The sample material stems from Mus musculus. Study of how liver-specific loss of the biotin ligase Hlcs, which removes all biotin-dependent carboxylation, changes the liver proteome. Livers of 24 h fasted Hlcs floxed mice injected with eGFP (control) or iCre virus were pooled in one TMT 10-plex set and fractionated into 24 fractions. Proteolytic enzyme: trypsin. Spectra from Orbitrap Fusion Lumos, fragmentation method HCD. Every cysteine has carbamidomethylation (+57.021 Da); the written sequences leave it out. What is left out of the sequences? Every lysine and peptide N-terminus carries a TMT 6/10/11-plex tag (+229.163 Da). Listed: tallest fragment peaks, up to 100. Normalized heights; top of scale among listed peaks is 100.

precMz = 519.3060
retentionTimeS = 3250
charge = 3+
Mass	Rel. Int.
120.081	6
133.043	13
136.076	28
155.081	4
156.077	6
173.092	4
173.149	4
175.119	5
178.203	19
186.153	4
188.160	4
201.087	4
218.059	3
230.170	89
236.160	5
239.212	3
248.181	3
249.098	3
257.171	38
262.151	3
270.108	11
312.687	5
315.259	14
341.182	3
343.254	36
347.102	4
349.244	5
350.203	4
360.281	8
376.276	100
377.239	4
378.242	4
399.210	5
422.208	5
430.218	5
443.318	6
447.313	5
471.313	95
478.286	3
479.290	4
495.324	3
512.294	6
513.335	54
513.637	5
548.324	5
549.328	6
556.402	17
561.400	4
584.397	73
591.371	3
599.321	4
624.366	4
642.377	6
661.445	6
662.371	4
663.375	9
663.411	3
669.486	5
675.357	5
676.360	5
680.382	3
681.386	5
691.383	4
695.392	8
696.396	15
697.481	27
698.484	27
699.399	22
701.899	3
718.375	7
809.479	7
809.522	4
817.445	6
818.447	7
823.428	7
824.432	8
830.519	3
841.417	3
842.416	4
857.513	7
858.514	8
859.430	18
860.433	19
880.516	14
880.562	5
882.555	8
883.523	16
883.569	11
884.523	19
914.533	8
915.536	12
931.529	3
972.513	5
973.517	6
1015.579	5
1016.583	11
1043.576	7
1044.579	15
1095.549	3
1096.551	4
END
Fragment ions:
376.276 → y1
513.335 → y2
257.171 → y2^2
642.377 → y3
699.399 → y4
350.203 → y4^2
859.430 → y5
430.218 → y5^2
972.513 → y6
343.254 → b1
471.313 → b2
584.397 → b3
697.481 → b4
857.513 → b5
914.533 → b6
1043.576 → b7
495.324 → y2-18
624.366 → y3-18
312.687 → y3-18^2
681.386 → y4-18
841.417 → y5-18
315.259 → a1
443.318 → a2
556.402 → a3
669.486 → a4
1015.579 → a7
218.059 → int. CG
347.102 → int. CGE
133.043 → immonium C(cam)
230.170 → tag ion
858.514 → b5 13C
860.433 → y5 13C
973.517 → y6 13C
Putative IDs: {"LQLLCGEHK": "99%"}
Elemental formula: C63[13C]8H120N16[15N]2O18S | Mass error: +0.3 ppm | Matched intensity: 61% | Backbone bonds with an ion: 8 of 8 | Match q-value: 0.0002 | Taxon: Mus musculus | Observed mass: 1554.896 Da | Order not shown by the fragments: none